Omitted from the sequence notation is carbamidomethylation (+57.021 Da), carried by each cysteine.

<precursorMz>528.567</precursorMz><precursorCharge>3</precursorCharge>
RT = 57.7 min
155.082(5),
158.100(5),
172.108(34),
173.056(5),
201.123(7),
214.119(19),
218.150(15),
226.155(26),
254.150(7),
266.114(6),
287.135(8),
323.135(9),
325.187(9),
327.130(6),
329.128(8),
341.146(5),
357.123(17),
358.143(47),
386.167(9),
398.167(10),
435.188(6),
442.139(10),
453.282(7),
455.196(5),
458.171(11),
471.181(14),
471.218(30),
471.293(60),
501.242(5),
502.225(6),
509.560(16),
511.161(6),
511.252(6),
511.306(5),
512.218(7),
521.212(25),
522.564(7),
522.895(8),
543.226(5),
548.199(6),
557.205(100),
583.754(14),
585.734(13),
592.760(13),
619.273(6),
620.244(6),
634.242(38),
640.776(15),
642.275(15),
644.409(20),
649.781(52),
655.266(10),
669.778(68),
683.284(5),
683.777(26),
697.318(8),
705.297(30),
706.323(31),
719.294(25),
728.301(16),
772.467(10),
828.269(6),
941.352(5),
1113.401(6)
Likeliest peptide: GDINVCLMGDPGVAK + a calcium ion in place of two protons (+37.947 Da) (site open)
Reliability: 0.90
Protein's organism: Saccharomyces cerevisiae
Annotated peaks:
155.082(5) (none),
158.100(5) (none),
172.108(34) (none),
173.056(5) (b2),
201.123(7) (y2-17),
214.119(19) (none),
218.150(15) (y2),
226.155(26) (none),
254.150(7) (internal PGV),
266.114(6) (none),
287.135(8) (none),
323.135(9) (none),
325.187(9) (internal PGVA),
327.130(6) (none),
329.128(8) (none),
341.146(5) (y7^2),
357.123(17) (none),
358.143(47) (none),
386.167(9) (none),
398.167(10) (none),
435.188(6) (none),
442.139(10) (none),
453.282(7) (none),
455.196(5) (none),
458.171(11) (none),
471.181(14) (none),
471.218(30) (y13^3),
471.293(60) (y5),
501.242(5) (none),
502.225(6) (none),
509.560(16) (y14^3),
511.161(6) (none),
511.252(6) (none),
511.306(5) (none),
512.218(7) (none),
521.212(25) (none),
522.564(7) (parent-18^3),
522.895(8) (parent-17^3),
543.226(5) (y10^2),
548.199(6) (none),
557.205(100) (none),
583.754(14) (y11-18^2),
585.734(13) (none),
592.760(13) (y11^2),
619.273(6) (none),
620.244(6) (none),
634.242(38) (none),
640.776(15) (y12-18^2),
642.275(15) (none),
644.409(20) (none),
649.781(52) (y12^2),
655.266(10) (none),
669.778(68) (none),
683.284(5) (none),
683.777(26) (none),
697.318(8) (y13-18^2),
705.297(30) (none),
706.323(31) (y13^2),
719.294(25) (none),
728.301(16) (none),
772.467(10) (none),
828.269(6) (none),
941.352(5) (none),
1113.401(6) (b10)

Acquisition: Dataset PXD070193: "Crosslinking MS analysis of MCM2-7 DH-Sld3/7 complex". Sample source (organism): Saccharomyces cerevisiae. Conditions of this sample: run type: fraction series; material: purified MCM2-7 double hexamer-Sld3/Sld7 protein complex; treatment: BS3 crosslinking; dose: 5 mM BS3; extract: tryptic peptides, size exclusion enriched crosslinked peptides; fraction: SEC fraction 10. For digestion, trypsin was used. The mass spectrometer was Orbitrap Fusion Lumos.